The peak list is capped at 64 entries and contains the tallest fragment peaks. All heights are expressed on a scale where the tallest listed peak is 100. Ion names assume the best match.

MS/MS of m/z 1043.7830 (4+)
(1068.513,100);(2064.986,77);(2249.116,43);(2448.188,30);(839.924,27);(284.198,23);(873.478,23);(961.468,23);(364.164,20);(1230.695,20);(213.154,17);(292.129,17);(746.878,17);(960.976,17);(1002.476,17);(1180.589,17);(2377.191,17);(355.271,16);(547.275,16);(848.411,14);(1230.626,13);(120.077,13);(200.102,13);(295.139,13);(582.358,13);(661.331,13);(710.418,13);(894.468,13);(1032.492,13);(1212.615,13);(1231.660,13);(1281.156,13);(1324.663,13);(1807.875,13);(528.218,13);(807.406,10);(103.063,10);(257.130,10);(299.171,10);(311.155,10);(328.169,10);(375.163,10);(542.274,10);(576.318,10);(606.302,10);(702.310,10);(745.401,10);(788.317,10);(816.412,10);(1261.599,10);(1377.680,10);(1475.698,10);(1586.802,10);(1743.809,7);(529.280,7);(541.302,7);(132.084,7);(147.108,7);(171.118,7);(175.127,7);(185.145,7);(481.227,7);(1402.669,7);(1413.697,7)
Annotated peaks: 746.878 = y13(2+), 839.924 = y15(2+) +GE, 1807.875 = y16 +E, 960.976 = y17(2+) +L, 2064.986 = y19 +GS, 1068.513 = y20(2+) +A, 2249.116 = y21 +L, 2377.191 = y22 +Q, 2448.188 = y23 +A, 1281.156 = y24(2+) +L, 1324.663 = y25(2+) +S, 284.198 = b3 +LVA, 582.358 = b6 +VQA, 710.418 = b7 +Q, 873.478 = b8 +Y, 1230.626 = b11 +QTQ, 1261.599 = y11-17, 1475.698 = y13-17, 1180.589 = y22-17(2+), 1212.615 = b11-18, 200.102 = int. QA, 292.129 = int. QY, 299.171 = int. AVQ
What it could be:
1) LVAVQAQYQTQFFSLAQLAGSLEGELTSVRESAMQQSR | good, 90%
Modified residues: none
Molecular formula: C181H291N51O60S
Precursor mass error: +0.5 ppm
Intensity explained: 54%
Bonds covered: 16 of 37
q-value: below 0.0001

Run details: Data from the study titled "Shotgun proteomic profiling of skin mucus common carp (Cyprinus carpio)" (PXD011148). Biological source: Cyprinus carpio. Recorded for this sample: material: skin mucus; treatment: Ichthyophthirius multifiliis exposure by cohabitation; time: 1 day post-exposure; group: exposed 1 day. Protease: trypsin. These spectra were measured on TripleTOF 5600.